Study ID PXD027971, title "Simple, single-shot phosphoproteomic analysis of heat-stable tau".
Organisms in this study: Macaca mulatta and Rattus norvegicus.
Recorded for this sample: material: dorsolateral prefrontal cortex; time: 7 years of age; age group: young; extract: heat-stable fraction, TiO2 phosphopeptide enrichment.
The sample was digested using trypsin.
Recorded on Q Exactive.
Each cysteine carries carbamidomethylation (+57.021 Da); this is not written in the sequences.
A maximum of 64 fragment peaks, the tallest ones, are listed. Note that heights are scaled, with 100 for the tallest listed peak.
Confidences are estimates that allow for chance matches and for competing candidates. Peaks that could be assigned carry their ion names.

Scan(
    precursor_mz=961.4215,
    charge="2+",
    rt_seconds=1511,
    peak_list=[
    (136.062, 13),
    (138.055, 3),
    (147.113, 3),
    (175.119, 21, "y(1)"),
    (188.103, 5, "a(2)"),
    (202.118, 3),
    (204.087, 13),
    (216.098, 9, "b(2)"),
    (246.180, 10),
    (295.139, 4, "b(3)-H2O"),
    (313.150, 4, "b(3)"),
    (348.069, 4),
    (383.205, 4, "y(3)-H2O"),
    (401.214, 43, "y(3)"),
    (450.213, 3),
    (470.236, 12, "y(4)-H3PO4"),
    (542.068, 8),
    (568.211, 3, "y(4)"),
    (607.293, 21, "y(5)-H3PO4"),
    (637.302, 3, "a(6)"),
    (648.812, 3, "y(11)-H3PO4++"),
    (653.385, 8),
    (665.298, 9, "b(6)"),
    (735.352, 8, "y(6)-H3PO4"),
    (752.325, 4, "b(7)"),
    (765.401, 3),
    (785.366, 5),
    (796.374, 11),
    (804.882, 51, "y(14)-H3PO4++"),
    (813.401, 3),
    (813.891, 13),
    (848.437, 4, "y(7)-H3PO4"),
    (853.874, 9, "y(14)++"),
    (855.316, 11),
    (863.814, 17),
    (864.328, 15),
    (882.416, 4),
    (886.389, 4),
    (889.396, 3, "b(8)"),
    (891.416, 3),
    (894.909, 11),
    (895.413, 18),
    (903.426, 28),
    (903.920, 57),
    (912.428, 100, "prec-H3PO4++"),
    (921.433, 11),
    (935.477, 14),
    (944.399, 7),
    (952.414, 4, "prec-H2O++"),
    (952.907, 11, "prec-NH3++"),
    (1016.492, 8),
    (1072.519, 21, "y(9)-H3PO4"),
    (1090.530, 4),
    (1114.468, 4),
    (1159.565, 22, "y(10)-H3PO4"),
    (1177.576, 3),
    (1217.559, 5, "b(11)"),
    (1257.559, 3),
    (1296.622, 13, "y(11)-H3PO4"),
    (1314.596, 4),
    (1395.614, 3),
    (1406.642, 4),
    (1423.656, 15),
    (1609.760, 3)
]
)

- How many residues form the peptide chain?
  It contains 16 residues.

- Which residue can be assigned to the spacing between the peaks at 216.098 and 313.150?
  The distance between the peaks is 97.052, which fits the residue mass of proline (P), 97.053.

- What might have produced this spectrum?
    NTPSQHSHSIQHS[Phospho]PER, 0.99

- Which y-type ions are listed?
  y1, y3, y4 and y14.

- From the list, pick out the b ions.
  b2, b3, b6, b7, b8 and b11.

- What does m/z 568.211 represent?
  The ion y(4) accounts for m/z 568.211: the last 4 residues (SPER), charge 1+.

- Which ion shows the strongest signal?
  Identity of m/z 912.428: prec-H3PO4++ - the whole peptide after loss of phosphoric acid.